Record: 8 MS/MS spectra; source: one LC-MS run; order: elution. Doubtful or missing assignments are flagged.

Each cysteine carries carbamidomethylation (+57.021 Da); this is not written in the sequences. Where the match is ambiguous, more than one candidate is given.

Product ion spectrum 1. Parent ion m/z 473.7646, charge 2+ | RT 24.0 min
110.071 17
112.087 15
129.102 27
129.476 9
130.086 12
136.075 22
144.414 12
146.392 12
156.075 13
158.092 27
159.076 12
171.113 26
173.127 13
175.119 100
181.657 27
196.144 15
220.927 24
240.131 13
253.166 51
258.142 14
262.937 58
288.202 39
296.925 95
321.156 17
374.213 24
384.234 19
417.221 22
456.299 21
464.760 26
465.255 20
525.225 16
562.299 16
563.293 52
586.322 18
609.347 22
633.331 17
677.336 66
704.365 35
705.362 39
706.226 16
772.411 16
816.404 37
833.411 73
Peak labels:
mz,ion
175.119,y1
563.293,y4
677.336,y5
417.221,y6^2
384.234,b3
609.347,b5
772.411,b6
158.092,y1-NH3
321.156,y2-NH3
816.404,y6-NH3
253.166,b2-NH3
464.760,precursor-H2O^2
465.255,precursor-NH3^2
112.087,immonium R-NH3
136.075,immonium Y
Peptide: IRNPQYR
Confidence in the match: 90%

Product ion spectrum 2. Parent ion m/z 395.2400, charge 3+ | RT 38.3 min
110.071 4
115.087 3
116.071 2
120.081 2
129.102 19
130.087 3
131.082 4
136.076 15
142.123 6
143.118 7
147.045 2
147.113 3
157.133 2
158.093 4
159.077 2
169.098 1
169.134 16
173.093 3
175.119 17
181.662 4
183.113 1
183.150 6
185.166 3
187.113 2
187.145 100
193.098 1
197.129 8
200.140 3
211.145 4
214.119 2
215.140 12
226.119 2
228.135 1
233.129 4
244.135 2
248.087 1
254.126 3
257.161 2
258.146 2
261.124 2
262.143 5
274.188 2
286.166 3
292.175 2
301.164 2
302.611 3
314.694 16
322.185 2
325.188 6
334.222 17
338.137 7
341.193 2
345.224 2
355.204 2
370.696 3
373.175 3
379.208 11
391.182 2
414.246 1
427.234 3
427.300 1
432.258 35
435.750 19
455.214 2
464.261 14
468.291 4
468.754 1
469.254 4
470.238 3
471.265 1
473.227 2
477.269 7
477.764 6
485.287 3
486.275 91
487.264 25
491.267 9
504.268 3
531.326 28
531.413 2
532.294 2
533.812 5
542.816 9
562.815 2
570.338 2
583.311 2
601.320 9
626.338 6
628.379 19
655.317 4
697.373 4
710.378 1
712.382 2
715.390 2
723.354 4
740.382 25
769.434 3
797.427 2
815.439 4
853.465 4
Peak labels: -
Peptide: not identified

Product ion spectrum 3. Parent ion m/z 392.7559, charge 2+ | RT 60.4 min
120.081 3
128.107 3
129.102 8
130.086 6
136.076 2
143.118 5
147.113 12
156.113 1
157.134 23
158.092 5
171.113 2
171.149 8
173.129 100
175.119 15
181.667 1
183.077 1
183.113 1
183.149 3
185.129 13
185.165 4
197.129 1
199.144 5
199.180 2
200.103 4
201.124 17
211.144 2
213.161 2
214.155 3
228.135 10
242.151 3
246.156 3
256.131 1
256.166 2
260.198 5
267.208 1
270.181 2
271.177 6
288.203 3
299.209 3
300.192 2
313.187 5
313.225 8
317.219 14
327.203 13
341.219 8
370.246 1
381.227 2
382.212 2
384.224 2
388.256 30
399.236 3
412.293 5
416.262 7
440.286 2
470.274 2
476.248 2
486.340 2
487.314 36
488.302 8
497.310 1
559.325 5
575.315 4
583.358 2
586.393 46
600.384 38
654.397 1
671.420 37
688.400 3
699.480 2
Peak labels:
mz,ion
175.119,y1
288.203,y2
416.262,y3
600.384,y5
671.420,y6
185.129,b2
497.310,b5
158.092,y1-NH3
271.177,y2-NH3
399.236,y3-NH3
470.274,y4-NH3
583.358,y5-NH3
654.397,y6-NH3
157.134,a2
256.166,int ALA
313.187,int LAQ
384.224,int ALAQ
Peptide: IALAQIR
Confidence in the match: 80%

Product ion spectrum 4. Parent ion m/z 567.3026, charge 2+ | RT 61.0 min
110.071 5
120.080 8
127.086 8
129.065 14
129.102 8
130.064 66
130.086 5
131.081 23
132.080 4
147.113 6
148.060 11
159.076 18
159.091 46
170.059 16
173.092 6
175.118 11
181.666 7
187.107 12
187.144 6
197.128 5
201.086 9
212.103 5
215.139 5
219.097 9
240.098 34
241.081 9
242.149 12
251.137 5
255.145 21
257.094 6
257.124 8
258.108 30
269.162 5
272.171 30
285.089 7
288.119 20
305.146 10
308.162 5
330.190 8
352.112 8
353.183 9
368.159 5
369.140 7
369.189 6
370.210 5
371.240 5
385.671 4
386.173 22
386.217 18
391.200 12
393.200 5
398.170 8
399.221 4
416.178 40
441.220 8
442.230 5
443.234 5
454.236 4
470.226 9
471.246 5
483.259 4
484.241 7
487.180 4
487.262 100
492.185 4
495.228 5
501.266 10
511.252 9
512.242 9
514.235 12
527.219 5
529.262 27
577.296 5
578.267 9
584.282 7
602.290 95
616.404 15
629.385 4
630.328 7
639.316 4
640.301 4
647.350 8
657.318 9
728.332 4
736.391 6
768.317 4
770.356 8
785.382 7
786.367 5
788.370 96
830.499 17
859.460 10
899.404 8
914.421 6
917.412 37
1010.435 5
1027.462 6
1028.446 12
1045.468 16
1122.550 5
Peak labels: -
Peptide: no peptide assigned
Seems to contain ions of: SAEQIQQEWDTNPR (3+, m/z 567.93): b2 159.076, y1 175.118, y2 272.171, b3 288.119, y3 386.217, b4 416.178, y4 487.262, b5 529.262, y5 602.290, b6 657.318, b7 785.382, y6 788.370, b8 914.421, y7 917.412, y8 1045.468

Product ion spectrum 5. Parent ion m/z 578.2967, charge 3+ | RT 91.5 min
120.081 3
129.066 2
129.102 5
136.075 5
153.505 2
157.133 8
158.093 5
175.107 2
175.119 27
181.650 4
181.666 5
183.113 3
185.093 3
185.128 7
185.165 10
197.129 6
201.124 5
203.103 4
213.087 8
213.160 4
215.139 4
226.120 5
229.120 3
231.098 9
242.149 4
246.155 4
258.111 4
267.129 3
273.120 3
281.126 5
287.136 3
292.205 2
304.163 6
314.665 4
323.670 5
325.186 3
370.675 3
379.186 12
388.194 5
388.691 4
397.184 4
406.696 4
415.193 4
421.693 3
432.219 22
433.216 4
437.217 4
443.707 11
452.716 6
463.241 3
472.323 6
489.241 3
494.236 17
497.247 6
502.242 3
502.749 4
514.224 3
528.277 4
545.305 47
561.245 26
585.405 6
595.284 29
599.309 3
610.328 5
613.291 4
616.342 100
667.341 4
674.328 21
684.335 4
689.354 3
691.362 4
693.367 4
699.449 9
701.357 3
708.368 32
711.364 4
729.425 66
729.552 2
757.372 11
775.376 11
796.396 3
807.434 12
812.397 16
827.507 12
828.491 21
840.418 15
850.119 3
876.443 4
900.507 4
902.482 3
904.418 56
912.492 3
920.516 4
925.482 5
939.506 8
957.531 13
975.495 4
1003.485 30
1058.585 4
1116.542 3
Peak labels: -
Peptide: no confident match
Seems to contain ions of: M(ox)RQEITEVIALQER (3+, m/z 577.97): y1 175.119, y2 304.163, y3 432.219, y4 545.305, b4 561.245, y5 616.342, b5 674.328, y6 729.425, b6 775.376, y7 828.491, b7 904.418, y8 957.531, b8 1003.485, y9 1058.585

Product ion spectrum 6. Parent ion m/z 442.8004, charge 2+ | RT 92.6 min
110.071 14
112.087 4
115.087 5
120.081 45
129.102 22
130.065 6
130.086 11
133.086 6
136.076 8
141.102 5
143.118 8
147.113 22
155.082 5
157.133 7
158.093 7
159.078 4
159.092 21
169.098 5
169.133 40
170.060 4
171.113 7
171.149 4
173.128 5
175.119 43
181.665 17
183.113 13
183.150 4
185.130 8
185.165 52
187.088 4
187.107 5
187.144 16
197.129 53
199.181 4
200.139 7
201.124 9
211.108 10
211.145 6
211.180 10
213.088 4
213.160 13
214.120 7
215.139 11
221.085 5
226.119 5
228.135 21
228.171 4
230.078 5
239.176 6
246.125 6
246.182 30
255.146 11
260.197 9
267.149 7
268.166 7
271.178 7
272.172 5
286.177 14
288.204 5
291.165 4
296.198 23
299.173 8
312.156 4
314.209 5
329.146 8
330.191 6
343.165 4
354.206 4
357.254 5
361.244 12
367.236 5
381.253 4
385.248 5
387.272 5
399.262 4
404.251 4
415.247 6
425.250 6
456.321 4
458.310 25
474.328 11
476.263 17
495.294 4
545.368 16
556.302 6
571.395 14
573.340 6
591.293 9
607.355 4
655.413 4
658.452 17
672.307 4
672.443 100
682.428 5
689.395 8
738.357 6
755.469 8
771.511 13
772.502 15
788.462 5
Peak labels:
mz,ion
175.119,y1
288.204,y2
387.272,y3
458.310,y4
571.395,y5
672.443,y6
771.511,y7
213.160,b2
314.209,b3
158.093,y1-NH3
271.178,y2-NH3
655.413,y6-NH3
296.198,b3-H2O
185.165,a2
268.166,int TLA-H2O
286.177,int TLA
385.248,int VTLA
112.087,immonium R-NH3
Peptide: IVTLAVLR
Confidence in the match: 99%
Likely co-fragmented peptide: LNLALTLK (2+, m/z 443.29): y1 147.113, b2 228.135, y2 260.197, y3 361.244, y4 474.328, y5 545.368, y6 658.452

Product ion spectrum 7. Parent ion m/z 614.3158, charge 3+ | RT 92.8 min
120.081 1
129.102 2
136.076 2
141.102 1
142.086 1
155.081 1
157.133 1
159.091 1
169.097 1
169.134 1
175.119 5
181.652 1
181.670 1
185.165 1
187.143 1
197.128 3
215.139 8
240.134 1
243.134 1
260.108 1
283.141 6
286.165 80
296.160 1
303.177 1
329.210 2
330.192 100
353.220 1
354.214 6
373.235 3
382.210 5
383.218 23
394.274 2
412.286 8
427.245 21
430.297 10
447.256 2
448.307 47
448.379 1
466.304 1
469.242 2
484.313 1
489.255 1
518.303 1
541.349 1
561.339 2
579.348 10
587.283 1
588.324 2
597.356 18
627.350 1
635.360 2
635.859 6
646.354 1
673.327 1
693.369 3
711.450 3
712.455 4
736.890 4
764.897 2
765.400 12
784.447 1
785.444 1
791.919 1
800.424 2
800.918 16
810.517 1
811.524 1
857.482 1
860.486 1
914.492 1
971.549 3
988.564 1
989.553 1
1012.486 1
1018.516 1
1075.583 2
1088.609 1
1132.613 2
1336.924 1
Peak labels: -
Peptide: unknown

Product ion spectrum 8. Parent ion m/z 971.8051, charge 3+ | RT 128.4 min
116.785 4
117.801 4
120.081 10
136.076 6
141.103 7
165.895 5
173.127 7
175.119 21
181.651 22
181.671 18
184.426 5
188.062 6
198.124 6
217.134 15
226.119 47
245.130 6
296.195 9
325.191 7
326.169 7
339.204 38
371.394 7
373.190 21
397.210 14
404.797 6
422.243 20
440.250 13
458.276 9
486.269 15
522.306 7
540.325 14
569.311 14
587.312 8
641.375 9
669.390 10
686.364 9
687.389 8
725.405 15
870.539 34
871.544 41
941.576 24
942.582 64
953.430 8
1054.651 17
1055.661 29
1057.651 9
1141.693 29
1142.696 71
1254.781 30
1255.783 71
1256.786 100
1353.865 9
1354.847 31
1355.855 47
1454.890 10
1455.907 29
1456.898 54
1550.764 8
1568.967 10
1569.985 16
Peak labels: -
Peptide: no peptide assigned
Seems to contain ions of: FPQLTVLSIAPLLASTIR (2+, m/z 970.58): y1 175.119, b2 245.130, b3 373.190, b4 486.269, y8 870.539, y9 941.576, y11 1141.693, y12 1254.781, y14 1454.890

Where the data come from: Sampled organism(s): Mycobacterium tuberculosis H37Rv. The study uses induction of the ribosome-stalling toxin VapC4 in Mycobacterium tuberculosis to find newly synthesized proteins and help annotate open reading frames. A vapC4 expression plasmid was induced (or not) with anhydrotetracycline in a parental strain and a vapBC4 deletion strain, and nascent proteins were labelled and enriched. Proteolysis: trypsin. Acquired on Orbitrap Eclipse.